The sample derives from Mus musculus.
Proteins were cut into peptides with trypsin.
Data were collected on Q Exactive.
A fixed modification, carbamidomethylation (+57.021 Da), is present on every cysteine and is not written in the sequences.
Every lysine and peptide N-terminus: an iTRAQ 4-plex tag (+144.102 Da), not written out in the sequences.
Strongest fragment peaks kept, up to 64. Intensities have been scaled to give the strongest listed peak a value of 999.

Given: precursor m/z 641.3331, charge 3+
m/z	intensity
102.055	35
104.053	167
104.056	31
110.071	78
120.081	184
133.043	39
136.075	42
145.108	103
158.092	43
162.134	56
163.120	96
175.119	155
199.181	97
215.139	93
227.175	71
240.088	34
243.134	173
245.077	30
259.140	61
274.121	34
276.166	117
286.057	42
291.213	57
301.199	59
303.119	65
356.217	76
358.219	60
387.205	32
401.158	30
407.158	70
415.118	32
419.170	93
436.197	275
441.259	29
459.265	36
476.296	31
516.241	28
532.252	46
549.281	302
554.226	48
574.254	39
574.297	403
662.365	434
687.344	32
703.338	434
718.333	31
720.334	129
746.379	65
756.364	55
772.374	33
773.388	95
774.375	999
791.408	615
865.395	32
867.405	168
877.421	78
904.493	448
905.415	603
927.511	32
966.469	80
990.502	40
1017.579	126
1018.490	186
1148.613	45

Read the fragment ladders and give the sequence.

In neutral form, the 3+ precursor at m/z 641.3331 has a mass of 1920.977 Da.

The y series is read from the C-terminus and starts from water plus a proton (19.018):
y1 175.119: +156.101 = R
y2 276.166: +101.047 = T
y3 436.197: +160.031 = C(+57.02)
y4 549.281: +113.084 = L/I
y5 662.365: +113.084 = L/I
y6 791.408: +129.043 = E
y7 904.493: +113.085 = L/I
y8 1017.579: +113.086 = L/I
y9 1148.613: +131.034 = M
What remains between the final y ion and the whole peptide (MH+)? 773.37 = residues left unassigned

b series, read from the N-terminus, beginning at a proton (1.007):
b 301.199: +300.192 = a gap that may be R, or G + V, after taking off the terminal +144.10 (this step gives no order)
b 358.219: +57.020 = G
b 459.265: +101.046 = T
b 574.297: +115.032 = D
b 703.338: +129.041 = E
b 774.375: +71.037 = A
b 905.415: +131.040 = M
b 1018.490: +113.075 = L/I

These steps get as far as (300.192 Da)GTDEAMLLELLCTR, leaving the gaps open. Each L may be isoleucine.

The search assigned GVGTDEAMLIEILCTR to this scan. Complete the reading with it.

- (itraq4)-GV: calculated 300.192, observed 300.192
Calculated mass 1920.977 Da; observed 1920.977 Da.

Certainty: 99%
Assigned peaks:
774.375  b7
791.408  y6
905.415  b8
904.493  y7
703.338  b6
662.365  y5
574.297  b5
549.281  y4
436.197  y3
1018.490  b9
243.134  IE internal
104.053  imm(M)
175.119  y1
1017.579  y8
276.166  y2
145.108  cleaved tag
199.181  LI-CO internal
419.170  y3-NH3
215.139  IE-CO internal
877.421  a8
356.217  LIE internal
227.175  LI internal
746.379  a7
259.140  y2-NH3
358.219  b3
301.199  b2
756.364  b7-H2O
532.252  y4-NH3
1148.613  y9
158.092  y1-NH3
990.502  a9
133.043  imm(C(cam))
459.265  b4
102.055  imm(E)
274.121  LC internal
387.205  y6-H2O^2+
245.077  DE internal
441.259  b4-H2O